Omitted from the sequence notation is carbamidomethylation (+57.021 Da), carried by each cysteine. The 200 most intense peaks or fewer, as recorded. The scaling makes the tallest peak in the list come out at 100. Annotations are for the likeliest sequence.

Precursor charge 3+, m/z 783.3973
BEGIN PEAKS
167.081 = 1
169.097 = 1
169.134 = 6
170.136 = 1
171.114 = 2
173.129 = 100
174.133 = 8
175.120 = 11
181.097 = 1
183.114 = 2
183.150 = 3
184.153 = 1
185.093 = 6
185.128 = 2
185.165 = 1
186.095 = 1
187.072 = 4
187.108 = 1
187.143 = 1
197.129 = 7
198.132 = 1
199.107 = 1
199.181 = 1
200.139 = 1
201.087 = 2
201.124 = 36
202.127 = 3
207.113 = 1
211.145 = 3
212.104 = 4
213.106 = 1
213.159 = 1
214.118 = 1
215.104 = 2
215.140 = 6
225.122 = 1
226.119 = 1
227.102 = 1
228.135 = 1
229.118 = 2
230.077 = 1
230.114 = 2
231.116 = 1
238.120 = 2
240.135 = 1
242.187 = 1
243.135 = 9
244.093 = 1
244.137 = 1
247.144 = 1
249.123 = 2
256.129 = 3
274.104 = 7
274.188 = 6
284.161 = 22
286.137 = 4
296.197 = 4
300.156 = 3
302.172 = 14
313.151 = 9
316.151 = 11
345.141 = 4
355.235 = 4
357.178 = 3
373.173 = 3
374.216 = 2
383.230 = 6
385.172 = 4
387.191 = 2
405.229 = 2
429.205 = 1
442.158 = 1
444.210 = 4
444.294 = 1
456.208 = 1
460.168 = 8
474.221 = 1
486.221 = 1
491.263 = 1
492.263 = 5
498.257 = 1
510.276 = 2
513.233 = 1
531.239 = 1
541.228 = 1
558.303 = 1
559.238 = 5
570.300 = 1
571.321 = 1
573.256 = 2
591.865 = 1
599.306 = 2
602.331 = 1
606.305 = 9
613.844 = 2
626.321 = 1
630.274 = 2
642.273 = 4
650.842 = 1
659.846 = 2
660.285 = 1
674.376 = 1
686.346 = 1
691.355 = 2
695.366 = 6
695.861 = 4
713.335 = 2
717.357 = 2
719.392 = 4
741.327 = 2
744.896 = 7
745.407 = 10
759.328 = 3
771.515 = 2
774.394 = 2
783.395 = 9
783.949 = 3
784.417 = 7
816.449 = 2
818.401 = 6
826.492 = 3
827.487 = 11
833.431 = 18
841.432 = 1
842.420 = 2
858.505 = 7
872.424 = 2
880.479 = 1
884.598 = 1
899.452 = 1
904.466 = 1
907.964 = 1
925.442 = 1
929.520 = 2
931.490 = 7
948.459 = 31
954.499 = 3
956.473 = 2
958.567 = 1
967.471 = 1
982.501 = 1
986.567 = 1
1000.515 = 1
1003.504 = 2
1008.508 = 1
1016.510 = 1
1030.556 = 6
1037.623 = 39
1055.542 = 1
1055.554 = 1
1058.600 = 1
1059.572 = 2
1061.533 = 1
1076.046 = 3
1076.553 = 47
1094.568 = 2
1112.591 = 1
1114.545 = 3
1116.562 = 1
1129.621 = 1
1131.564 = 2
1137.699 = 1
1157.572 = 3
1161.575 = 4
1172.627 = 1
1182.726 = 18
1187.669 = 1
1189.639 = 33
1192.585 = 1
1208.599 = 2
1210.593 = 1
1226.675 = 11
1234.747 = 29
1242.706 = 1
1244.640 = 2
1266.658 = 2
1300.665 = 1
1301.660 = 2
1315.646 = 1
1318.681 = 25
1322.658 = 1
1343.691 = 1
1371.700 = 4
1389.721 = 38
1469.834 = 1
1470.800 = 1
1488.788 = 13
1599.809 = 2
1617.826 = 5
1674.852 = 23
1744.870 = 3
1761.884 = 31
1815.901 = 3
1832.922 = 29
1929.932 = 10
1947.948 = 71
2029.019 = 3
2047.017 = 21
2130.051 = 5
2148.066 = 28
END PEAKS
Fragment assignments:
mz,ion
175.120,y(1) +R
274.188,y(2) +V
405.229,y(3) +M
492.263,y(4) +S
606.305,y(5) +N
719.392,y(6) +I
833.431,y(7) +N
948.459,y(8) +D
1076.553,y(9) +K
1189.639,y(10) +L
1318.681,y(11) +E
659.846,y(11)^2+
1389.721,y(12) +A
695.366,y(12)^2+
1488.788,y(13) +V
744.896,y(13)^2+
1617.826,y(14) +E
1674.852,y(15) +G
1761.884,y(16) +S
1832.922,y(17) +A
1947.948,y(18) +D
2047.017,y(19) +V
2148.066,y(20) +T
201.124,b(2) +SI
302.172,b(3) +T
238.120,y(4)-17^2+
1300.665,y(11)-18
1301.660,y(11)-17
650.842,y(11)-18^2+
1371.700,y(12)-18
1599.809,y(14)-18
1744.870,y(16)-17
1815.901,y(17)-17
907.964,y(17)-18^2+
1929.932,y(18)-18
2029.019,y(19)-18
2130.051,y(20)-18
183.114,b(2)-18
284.161,b(3)-18
383.230,b(4)-18
498.257,b(5)-18
173.129,a(2)
783.395,p^3+
171.114,internal-VA
187.072,internal-DA
187.108,internal-VD-28
187.143,internal-IT-28
197.129,internal-IT-18
200.139,internal-NI-28
201.087,internal-AE
215.104,internal-VD
215.140,internal-IT
225.122,internal-EL-18
228.135,internal-NI
229.118,internal-EV
230.077,internal-DN
231.116,internal-MV
242.187,internal-LK
243.135,internal-EL
274.104,internal-DAS
300.156,internal-EVA
316.151,internal-TVD
345.141,internal-ASGE
357.178,internal-GEVA
373.173,internal-VDAS
387.191,internal-TVDA
174.133,a(2) 13C
198.132,internal-IT-18 13C
202.127,b(2) 13C
244.137,internal-EL 13C
Best candidate: SITVDASGEVAELKDNINSMVR
Assignment confidence: confident
PTMs: none
Formula: C97H166N28O37S
Cleavages seen: 20 of 21
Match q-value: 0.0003
Protein's organism: Streptomyces rimosus
Observed mass: 2347.170 Da
Order not shown by the fragments: S1-I2

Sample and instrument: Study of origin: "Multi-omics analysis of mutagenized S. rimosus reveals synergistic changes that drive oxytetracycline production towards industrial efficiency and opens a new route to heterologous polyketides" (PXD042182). Species sampled: Streptomyces rimosus subsp. rimosus. Multi-omics comparison of wild-type Streptomyces rimosus with a classical-mutagenesis oxytetracycline hyperproducer, and a derivative in which the oxytetracycline cluster was deleted, grown in mannitol minimal medium. Label-free proteomes were taken during the oxytetracycline production phase (24 h) in biological triplicates. The runs here are MaxQuant peak-list partitions that each contain spectra from all samples. Sample details: material: cells. Digested with trypsin. MS/MS acquired on Q Exactive HF. Fragments with a clear isotope pattern were recalculated as singly charged ions.